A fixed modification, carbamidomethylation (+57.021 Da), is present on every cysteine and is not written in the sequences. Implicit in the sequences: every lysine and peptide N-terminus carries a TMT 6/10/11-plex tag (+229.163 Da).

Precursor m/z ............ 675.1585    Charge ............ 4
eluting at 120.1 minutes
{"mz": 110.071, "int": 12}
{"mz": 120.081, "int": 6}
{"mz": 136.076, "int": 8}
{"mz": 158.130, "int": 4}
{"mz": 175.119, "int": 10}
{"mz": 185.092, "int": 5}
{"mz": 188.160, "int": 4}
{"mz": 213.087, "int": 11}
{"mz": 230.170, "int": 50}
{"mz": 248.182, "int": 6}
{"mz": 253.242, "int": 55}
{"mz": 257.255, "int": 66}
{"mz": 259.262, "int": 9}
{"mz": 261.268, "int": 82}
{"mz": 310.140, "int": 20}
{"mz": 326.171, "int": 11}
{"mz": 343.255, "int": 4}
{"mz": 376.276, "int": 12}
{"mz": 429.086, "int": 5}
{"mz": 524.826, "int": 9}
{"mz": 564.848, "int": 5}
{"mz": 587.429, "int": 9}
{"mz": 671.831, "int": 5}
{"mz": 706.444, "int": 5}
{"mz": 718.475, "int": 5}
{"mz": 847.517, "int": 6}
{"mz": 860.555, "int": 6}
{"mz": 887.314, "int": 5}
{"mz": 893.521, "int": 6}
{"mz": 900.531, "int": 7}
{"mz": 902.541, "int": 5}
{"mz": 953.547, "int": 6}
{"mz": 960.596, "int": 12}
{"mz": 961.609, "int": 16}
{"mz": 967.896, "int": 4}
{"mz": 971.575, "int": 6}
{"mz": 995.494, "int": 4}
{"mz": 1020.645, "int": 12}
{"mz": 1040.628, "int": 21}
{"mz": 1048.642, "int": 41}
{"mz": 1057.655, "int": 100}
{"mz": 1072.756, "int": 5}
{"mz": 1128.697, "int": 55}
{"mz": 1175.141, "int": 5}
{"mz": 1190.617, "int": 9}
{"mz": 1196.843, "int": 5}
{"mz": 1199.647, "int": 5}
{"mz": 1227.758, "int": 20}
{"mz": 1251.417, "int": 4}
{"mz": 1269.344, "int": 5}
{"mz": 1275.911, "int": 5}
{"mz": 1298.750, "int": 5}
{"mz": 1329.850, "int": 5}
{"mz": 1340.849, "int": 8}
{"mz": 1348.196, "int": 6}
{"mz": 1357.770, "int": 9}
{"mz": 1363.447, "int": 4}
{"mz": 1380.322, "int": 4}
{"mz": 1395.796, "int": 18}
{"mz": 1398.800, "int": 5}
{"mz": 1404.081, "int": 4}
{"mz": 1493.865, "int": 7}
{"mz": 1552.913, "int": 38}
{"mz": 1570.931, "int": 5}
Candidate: KVSSTSPPDIVAPLESVKR [near certain, 99%]
Mods: only the fixed ones; Chemical formula: C112[13C]12H212N27[15N]3O35; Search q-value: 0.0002; Protein: Rho guanine nucleotide exchange factor 11 (MGAL_10B086402, A0A8B6DSP0); Location: 1375-1393; Organism: Mytilus galloprovincialis; Neutral mass: 2696.605 Da; Residues whose order the peaks leave open: V2-S4, P8-D9, S16-K18
Marked peaks: 175.119 -> y1, 185.092 -> internal SP, 213.087 -> internal PD, 230.170 -> whole tag, 310.140 -> internal PPD, 326.171 -> internal PDI, 524.826 -> b6^2, 564.848 -> y8^2, 587.429 -> b1, 718.475 -> y4, 847.517 -> y5, 860.555 -> b4, 960.596 -> y6, 961.609 -> b5, 1020.645 -> a6, 1040.628 -> y7-NH3, 1048.642 -> b6, 1057.655 -> y7, 1128.697 -> y8, 1227.758 -> y9, 1340.849 -> y10, 1357.770 -> b9, 1552.913 -> y12

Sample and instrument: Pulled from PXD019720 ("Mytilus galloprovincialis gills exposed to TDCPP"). The material is from Mytilus galloprovincialis. The digesting enzyme was trypsin. The spectra were recorded on LTQ Orbitrap Elite.